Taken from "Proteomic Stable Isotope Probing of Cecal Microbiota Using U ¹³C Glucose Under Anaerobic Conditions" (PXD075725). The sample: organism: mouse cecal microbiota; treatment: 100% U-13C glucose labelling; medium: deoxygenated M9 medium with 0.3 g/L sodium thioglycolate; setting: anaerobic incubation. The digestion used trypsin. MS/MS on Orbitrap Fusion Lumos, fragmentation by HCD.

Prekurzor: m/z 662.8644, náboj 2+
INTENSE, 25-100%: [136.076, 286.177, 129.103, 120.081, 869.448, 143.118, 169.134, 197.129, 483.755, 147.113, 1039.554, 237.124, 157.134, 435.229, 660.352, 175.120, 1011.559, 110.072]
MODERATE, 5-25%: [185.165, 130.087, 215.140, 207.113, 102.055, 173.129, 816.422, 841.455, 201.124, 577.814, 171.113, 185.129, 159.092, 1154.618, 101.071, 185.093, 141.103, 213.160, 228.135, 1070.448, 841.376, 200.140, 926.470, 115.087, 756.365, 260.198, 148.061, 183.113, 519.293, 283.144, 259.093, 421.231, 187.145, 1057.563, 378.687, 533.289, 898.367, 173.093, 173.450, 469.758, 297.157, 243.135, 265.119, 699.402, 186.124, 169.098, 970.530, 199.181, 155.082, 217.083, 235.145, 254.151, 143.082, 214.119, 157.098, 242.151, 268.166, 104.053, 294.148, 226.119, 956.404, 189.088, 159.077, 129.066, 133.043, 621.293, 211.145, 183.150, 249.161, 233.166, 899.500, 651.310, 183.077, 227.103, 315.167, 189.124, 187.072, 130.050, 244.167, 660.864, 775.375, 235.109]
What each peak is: {"189.124": "y2", "286.177": "y3", "899.500": "y8", "970.530": "y9", "1057.563": "y10", "1154.618": "y11", "577.814": "y11²⁺", "171.113": "b2", "268.166": "b3", "926.470": "b9", "1039.554": "b10", "143.118": "a2", "1011.559": "a10", "102.055": "immonium E"}
Top hit: GLPSATRENLPVA (0.99)
Modifications: none | Elemental formula: C57H97N17O19 | Theoretical neutral mass: 1323.7147 Da | Precursor mass error: -0.3 ppm | Intensity explained: 18% | Bonds covered: 7 of 12 | Measured neutral mass: 1323.714 Da | Termini: one end was not made by the enzyme